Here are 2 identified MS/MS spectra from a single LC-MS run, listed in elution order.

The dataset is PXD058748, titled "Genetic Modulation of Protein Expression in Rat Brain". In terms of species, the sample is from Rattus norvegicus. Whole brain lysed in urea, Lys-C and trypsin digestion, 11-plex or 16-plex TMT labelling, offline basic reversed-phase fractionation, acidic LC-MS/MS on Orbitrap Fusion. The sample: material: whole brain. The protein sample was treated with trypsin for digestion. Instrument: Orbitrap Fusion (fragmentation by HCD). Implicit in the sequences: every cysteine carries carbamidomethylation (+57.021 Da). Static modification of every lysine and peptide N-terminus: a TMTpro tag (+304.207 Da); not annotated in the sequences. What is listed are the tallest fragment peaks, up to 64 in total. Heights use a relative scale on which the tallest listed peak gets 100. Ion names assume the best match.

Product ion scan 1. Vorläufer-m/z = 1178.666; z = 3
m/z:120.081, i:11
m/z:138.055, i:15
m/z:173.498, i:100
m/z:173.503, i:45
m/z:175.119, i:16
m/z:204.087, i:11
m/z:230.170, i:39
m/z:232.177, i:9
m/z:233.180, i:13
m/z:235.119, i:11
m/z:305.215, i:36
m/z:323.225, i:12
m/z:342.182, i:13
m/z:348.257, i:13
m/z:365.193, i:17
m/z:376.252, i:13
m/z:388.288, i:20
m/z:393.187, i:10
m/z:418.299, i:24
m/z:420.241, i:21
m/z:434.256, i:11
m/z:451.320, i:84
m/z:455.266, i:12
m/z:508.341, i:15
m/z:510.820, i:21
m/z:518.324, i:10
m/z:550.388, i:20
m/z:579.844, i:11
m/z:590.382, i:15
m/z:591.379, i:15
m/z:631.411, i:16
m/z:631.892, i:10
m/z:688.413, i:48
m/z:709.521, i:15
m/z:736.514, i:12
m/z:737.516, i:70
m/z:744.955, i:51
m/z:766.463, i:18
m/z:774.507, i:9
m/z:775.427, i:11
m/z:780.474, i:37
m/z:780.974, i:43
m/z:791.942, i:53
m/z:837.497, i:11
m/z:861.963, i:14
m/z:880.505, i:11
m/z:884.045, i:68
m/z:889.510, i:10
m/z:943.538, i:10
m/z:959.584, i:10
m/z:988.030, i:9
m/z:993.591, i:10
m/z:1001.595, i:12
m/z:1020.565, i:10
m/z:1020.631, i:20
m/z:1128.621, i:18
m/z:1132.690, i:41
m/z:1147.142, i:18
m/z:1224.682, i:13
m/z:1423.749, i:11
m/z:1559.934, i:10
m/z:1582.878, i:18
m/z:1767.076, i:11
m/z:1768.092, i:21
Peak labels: 451.32 is y(1); 550.39 is y(2); 766.46 is y(4); 880.51 is y(5); 1128.62 is y(7); 1582.88 is y(11); 791.94 is y(11)²⁺; 988.03 is y(15)²⁺; 737.52 is b(1); 1020.63 is b(4); 510.82 is b(4)²⁺; 688.41 is b(7)²⁺; 744.96 is b(8)²⁺; 1559.93 is b(9); 780.47 is b(9)²⁺; 1147.14 is b(16)²⁺; 1224.68 is y(8)-NH3; 709.52 is a(1); 342.18 is int(PPF); 393.19 is int(PGTH); 455.27 is int(PPFI); 120.08 is F immonium; 305.22 is tag ion; 780.97 is b(9)²⁺ 13C
Putative peptide: KPADLQNLAPGTHPPFITFNSEVK - 0.98
Modifications: only the fixed ones
Elemental formula: C144[13C]21H260N34[15N]6O44
Monoisotopic mass: 3532.9864 Da
Backbone bonds with an ion: 12 of 23
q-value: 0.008
Order not shown by the fragments: P2-D4, L5-N7, P10-H13, P14-F16, T18-F19, S21-E22

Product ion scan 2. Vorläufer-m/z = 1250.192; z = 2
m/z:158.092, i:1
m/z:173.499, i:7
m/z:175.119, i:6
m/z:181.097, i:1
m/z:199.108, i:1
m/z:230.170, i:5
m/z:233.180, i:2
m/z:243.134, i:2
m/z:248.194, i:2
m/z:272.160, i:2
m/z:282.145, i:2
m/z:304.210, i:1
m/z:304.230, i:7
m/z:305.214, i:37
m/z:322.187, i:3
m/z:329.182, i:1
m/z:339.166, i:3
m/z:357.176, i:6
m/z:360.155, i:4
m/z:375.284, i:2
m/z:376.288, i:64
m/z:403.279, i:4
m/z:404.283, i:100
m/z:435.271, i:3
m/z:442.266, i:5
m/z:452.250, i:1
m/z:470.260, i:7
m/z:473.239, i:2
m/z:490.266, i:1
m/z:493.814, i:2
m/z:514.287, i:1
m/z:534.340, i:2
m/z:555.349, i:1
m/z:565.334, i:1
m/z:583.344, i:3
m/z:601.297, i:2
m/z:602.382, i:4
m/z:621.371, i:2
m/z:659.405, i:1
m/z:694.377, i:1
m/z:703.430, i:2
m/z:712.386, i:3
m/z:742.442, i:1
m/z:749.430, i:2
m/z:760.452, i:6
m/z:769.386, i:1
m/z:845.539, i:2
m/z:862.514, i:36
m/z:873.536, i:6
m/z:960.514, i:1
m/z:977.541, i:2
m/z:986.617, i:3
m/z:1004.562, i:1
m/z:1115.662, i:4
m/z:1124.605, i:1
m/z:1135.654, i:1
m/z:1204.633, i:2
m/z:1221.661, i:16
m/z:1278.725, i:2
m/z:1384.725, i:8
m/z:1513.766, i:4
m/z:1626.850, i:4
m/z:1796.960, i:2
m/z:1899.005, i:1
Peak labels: 175.12 is y(1); 322.19 is y(2); 435.27 is y(3); 534.34 is y(4); 621.37 is y(5); 749.43 is y(6); 862.51 is y(7); 977.54 is y(8); 1124.61 is y(9); 1221.66 is y(10); 1384.73 is y(11); 1513.77 is y(12); 1626.85 is y(13); 1796.96 is y(15); 404.28 is b(1); 602.38 is b(3); 703.43 is b(4); 760.45 is b(5); 873.54 is b(6); 986.62 is b(7); 1115.66 is b(8); 1278.73 is b(9); 158.09 is y(1)-NH3; 960.51 is y(8)-NH3; 1204.63 is y(10)-NH3; 742.44 is b(5)-H2O; 376.29 is a(1); 845.54 is a(6); 181.10 is int(PT-H2O); 199.11 is int(PT); 243.13 is int(IE); 272.16 is int(TGI); 329.18 is int(LQS); 357.18 is int(DLQ); 360.16 is int(PFD); 470.26 is int(PTTGI); 473.24 is int(PFDL); 583.34 is int(PTTGII); 601.30 is int(PFDLQ); 305.21 is tag ion
Putative peptide: VPTTGIIEYPFDLQSVIFR - 0.99
Modifications: only the fixed ones
Elemental formula: C112[13C]7H184N24[15N]2O32
Monoisotopic mass: 2498.3746 Da
Backbone bonds with an ion: 17 of 18
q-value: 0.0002
Order not shown by the fragments: P2-T3